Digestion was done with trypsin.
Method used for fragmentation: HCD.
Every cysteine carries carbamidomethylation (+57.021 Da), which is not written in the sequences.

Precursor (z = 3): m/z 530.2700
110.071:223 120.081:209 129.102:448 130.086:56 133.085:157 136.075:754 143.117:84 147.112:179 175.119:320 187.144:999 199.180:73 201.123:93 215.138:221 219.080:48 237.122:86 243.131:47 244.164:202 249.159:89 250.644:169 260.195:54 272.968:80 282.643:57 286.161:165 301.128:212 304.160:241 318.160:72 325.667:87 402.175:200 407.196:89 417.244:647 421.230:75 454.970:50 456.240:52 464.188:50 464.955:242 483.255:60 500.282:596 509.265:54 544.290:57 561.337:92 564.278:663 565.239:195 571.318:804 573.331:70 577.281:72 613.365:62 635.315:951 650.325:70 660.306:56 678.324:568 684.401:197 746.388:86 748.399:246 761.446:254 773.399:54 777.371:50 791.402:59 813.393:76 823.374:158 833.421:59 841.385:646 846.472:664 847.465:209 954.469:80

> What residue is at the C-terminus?
Arginine (R)

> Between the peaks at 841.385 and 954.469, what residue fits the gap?
Subtraction gives 113.084, which matches the residue mass of leucine or isoleucine (L/I) (113.084).

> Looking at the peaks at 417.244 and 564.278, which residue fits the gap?
Observed difference: 147.034. Matching residue: methionine (M) with oxidation. Residue mass: 147.035.

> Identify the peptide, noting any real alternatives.
* TYHYLYLAM[Oxidation]LER (0.90)

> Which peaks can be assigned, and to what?
y5+ 635.32, y5-CH4SO+ 571.32, imm(Y) 136.08, y4+ 564.28, y3+ 417.24, b6+ 841.39, y4-CH4SO+ 500.28, b5+ 678.32, y1+ 175.12, y6+ 748.40, y2+ 304.16, imm(H) 110.07, internal LE-CO 215.14, internal YH 301.13, y7-CH4SO+ 847.47, b3+ 402.18, y6-CH4SO+ 684.40, b4+ 565.24, y4-CH4SO++ 250.64, y5-CH4SO++ 286.16, b6-H2O+ 823.37, a2+ 237.12, b7+ 954.47, a6+ 813.39, y5++ 318.16, a5+ 650.33, y4++ 282.64, b5-H2O+ 660.31, internal YHY 464.19, internal AM[Oxidation] 219.08, internal LE 243.13

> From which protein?
Protein fem-1 homolog B (FEM1B, Q9UK73), residues 272 to 283.